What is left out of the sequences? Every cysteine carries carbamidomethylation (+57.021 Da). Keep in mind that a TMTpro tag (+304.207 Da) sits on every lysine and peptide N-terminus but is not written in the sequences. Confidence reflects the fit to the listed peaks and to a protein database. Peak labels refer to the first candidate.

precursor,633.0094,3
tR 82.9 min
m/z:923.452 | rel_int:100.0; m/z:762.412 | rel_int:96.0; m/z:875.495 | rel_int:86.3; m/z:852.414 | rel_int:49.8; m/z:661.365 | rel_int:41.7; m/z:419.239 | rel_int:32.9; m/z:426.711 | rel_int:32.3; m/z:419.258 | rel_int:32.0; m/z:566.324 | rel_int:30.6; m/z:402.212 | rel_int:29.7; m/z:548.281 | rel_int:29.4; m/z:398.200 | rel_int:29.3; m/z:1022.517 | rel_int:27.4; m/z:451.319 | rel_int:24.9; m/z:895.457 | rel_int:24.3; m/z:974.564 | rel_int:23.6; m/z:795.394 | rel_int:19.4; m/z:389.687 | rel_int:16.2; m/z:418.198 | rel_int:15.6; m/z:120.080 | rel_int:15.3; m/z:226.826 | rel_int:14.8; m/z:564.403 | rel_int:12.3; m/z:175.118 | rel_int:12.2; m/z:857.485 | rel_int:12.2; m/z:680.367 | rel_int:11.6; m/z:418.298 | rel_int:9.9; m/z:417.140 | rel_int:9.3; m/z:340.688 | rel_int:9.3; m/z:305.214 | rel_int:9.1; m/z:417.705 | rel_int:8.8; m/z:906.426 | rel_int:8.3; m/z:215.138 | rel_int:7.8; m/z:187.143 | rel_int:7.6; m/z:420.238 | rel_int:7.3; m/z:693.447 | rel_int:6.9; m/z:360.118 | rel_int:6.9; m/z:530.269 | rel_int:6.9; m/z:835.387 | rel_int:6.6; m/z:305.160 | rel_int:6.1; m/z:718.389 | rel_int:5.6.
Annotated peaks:
175.12: y1
419.24: y3
548.28: y4
661.37: y5
762.41: y6
875.50: y7
974.56: y8
419.26: b1
566.32: b2
680.37: b3
795.39: b4
852.41: b5
923.45: b6
1022.52: b7
305.16: y2-NH3
402.21: y3-NH3
530.27: y4-H2O
857.49: y7-H2O
835.39: b5-NH3
906.43: b6-NH3
895.46: a6
187.14: internal LT-CO
215.14: internal LT
120.08: F immonium
305.21: intact tag
Suggested sequence: NFNDGAVLTIEPFR, probability 99%
Modified residues: only the fixed ones | Elemental formula: C80[13C]7H134N20[15N]2O25 | Backbone bonds with an ion: 12 of 13 | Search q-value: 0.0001 | Organism: Bdellovibrio bacteriovorus | Observed mass: 1896.006 Da | Residues the ladder does not order: P12-F13

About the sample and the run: The sample analysed here came from Bdellovibrio bacteriovorus HD100. The sample: strain: HD100 and K-12 MG1655; material: cell pellet; genotype: wild type; medium: Ca/HEPES buffer. Protein cleavage by trypsin. The instrument in this experiment was Orbitrap Fusion Lumos.